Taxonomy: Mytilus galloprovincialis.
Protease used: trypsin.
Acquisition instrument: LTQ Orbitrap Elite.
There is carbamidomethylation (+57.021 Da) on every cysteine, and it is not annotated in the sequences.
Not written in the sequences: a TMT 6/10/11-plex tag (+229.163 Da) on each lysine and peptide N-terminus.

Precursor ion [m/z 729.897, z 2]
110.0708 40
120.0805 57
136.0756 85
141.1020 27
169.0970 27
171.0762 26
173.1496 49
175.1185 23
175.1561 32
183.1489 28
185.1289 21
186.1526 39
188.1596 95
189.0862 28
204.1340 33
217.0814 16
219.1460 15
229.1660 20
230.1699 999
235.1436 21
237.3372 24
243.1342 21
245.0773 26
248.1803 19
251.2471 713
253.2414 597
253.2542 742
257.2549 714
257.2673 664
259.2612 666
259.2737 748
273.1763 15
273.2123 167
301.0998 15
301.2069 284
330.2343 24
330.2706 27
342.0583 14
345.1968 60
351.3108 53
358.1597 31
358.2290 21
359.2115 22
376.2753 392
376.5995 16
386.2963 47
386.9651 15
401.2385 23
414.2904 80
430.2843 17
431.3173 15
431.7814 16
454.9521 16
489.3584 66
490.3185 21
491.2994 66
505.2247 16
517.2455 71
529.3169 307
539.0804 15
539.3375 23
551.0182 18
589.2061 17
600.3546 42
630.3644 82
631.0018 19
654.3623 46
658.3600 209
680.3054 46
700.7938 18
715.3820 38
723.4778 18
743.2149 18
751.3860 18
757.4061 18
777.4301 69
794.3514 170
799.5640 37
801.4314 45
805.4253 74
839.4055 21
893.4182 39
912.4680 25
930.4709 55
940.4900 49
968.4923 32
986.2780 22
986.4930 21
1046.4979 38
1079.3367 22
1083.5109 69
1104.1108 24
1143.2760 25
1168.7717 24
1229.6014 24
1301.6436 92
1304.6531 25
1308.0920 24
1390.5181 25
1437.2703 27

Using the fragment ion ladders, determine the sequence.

Precursor m/z 729.897, charge 2+, neutral mass 1457.779 Da.

Take water plus a proton (19.018) as the start and read the y series from the C-terminus:
y1 376.2753: +357.2575 = K(+229.16)
y2 491.2994: +115.0241 = D
y3 654.3623: +163.0629 = Y
y4 801.4314: +147.0691 = F
y5 930.4709: +129.0395 = E
Difference between MH+ and the last y ion: 528.32 = maybe L/I + W, after taking off the terminal +229.16; order not shown

b series, read from the N-terminus, beginning at a proton (1.007):
b1 301.2069: +300.1996 = A with the terminal +229.16
b2 414.2904: +113.0835 = L/I
b3 529.3169: +115.0265 = D
b4 658.3600: +129.0431 = E
b5 805.4253: +147.0653 = F
b6 968.4923: +163.0670 = Y
b7 1083.5109: +115.0186 = D
From the end of the b ladder to the whole peptide (MH+, less water): 357.27 = K(+229.16)

The matching peptide is ALDEFYDK; 1457.781 Da is its calculated mass. The ladders do not distinguish L from I.

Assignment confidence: 99%
Ion assignments: 376.2753: y1+, 491.2994: y2+, 654.3623: y3+, 801.4314: y4+, 930.4709: y5+, 301.2069: b1+, 414.2904: b2+, 529.3169: b3+, 658.3600: b4+, 805.4253: b5+, 968.4923: b6+, 1083.5109: b7+, 912.4680: y5-H2O+, 273.2123: a1+, 386.2963: a2+, 630.3644: a4+, 777.4301: a5+, 940.4900: a6+, 120.0805: imm. F, 136.0756: imm. Y, 230.1699: intact tag